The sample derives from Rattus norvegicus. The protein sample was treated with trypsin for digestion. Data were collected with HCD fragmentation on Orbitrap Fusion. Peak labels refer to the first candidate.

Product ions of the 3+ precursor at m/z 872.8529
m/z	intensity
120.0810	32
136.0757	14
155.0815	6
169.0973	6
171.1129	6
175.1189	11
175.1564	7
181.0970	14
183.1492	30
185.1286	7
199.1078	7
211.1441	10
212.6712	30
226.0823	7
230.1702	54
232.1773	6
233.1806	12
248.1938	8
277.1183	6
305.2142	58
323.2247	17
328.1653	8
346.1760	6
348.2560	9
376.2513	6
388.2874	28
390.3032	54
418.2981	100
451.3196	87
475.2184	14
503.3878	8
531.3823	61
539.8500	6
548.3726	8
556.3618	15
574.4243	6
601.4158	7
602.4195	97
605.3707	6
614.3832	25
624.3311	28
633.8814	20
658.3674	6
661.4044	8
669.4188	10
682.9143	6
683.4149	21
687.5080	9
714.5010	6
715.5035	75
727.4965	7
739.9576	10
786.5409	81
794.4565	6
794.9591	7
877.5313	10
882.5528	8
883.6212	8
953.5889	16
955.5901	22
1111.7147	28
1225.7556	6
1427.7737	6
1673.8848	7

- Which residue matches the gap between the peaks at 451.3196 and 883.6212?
  A difference of 432.3016 is observed; it matches lysine (K) with a TMTpro tag, residue mass 432.3021.

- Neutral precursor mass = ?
  2615.537 Da, the result of (m/z minus 1.00728) times 3.

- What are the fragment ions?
  y1 +K(+304.21) (451.3196), y2 +K(+304.21) (883.6212), y4 +PM (1111.7147), y4 2+ (556.3618), y5 +N (1225.7556), b1 +(+304.21)-I (418.2981), b2 +L (531.3823), b3 +A (602.4195), b4 +L (715.5035), b5 +A (786.5409), a1 (390.3032), a2 (503.3878), a3 (574.4243), a4 (687.5080), AP internal (169.0973), PT-CO internal (171.1129), PT-H2O internal (181.0970), LA internal (185.1286), PT internal (199.1078), FE internal (277.1183), PTF-H2O internal (328.1653), PTF internal (346.1760), PTFE internal (475.2184), PMK(+304.21) internal (661.4044), imm(F) (120.0810), tag ion (305.2142)

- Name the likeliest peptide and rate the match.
  (+304.21)-ILALAPTFEMNPMK(+304.21)K(+304.21)
How sure: 99%

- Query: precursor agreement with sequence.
  The theoretical value, m/z 872.8528, yields a relative error of +0.2 ppm.